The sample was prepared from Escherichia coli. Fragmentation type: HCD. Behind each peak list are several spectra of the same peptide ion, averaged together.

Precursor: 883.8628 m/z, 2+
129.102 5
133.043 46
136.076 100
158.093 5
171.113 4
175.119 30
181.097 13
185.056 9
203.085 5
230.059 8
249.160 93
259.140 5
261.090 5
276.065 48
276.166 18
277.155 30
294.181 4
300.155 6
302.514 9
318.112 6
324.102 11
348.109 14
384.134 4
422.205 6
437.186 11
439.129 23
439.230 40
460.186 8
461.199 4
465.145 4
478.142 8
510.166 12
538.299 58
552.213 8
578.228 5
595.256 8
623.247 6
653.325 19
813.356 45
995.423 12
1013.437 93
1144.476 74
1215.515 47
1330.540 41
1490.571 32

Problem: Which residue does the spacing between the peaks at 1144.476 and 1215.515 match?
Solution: Delta = 71.039; match: alanine (A) (residue mass 71.037).

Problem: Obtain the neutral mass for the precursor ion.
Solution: 1765.711 Da. Working: subtract the proton mass 1.00728 from the m/z, then multiply by 2.

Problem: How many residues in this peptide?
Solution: Its length is 14 residues.

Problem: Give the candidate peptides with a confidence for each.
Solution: {"LYC[+57.0215]DAMEAC[+57.0215]DVYTR": "99%"}

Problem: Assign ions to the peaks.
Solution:
136.076 Imm-Y
1013.437 y8
249.160 a2
1144.476 y9
538.299 y4
276.065 int C[+57.0215]D
1215.515 y10
133.043 Imm-C(cam)
813.356 y6
1330.540 y11
439.230 y3
1490.571 y12
277.155 b2
175.119 y1
439.129 int YC[+57.0215]D
653.325 y5
276.166 y2
510.166 int YC[+57.0215]DA
995.423 y8-H2O
324.102 int YC[+57.0215]
437.186 b3
552.213 b4
478.142 int C[+57.0215]DAM
595.256 a5
318.112 int DAM
422.205 y3-NH3
623.247 b5
203.085 int AM
261.090 int ME
158.093 y1-NH3

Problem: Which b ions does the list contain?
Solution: b2, b3, b4 and b5.